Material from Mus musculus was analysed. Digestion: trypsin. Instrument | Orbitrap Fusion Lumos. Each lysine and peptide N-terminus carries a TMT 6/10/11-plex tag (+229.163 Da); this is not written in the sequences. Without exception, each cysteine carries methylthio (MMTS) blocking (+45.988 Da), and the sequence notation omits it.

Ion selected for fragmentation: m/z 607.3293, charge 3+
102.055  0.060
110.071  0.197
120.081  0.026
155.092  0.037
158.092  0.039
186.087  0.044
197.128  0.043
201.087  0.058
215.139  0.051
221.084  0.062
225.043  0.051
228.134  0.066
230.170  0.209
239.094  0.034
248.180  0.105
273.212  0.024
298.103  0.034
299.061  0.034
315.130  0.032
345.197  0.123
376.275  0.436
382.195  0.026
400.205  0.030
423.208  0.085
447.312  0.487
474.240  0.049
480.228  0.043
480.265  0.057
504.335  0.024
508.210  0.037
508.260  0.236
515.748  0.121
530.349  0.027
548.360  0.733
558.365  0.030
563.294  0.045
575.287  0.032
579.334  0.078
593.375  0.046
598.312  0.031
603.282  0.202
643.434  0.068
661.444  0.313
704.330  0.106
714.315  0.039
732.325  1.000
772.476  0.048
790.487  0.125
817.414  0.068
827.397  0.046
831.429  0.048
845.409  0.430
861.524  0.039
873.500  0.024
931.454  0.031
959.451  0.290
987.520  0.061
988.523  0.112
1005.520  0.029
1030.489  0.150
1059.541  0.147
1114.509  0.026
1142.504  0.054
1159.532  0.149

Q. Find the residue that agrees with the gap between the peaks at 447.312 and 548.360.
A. Taking the difference yields 101.048, in agreement with threonine (T), residue mass 101.048.

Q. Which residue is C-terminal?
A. K, lysine.

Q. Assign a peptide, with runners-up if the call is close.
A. DEEEINAELTAK
Match confidence: firm, 99%

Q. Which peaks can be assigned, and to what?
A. 376.275 is y_1, 447.312 is y_2, 548.360 is y_3, 661.444 is y_4, 790.487 is y_5, 861.524 is y_6, 345.197 is b_1, 474.240 is b_2, 603.282 is b_3, 732.325 is b_4, 845.409 is b_5, 959.451 is b_6, 1030.489 is b_7, 1159.532 is b_8, 530.349 is y_3-H2O, 643.434 is y_4-H2O, 772.476 is y_5-H2O, 714.315 is b_4-H2O, 827.397 is b_5-H2O, 1142.504 is b_8-NH3, 575.287 is a_3, 704.330 is a_4, 817.414 is a_5, 931.454 is a_6, 158.092 is int. NA-CO, 186.087 is int. NA, 197.128 is int. LT-H2O, 201.087 is int. AE, 215.139 is int. LT, 228.134 is int. IN, 315.130 is int. NAE, 102.055 is E immonium, 230.170 is intact tag

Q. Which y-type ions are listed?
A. y1, y2, y3, y4, y5 and y6.

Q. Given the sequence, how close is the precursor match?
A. The error is +2.4 ppm, given a calculated m/z of 607.3278.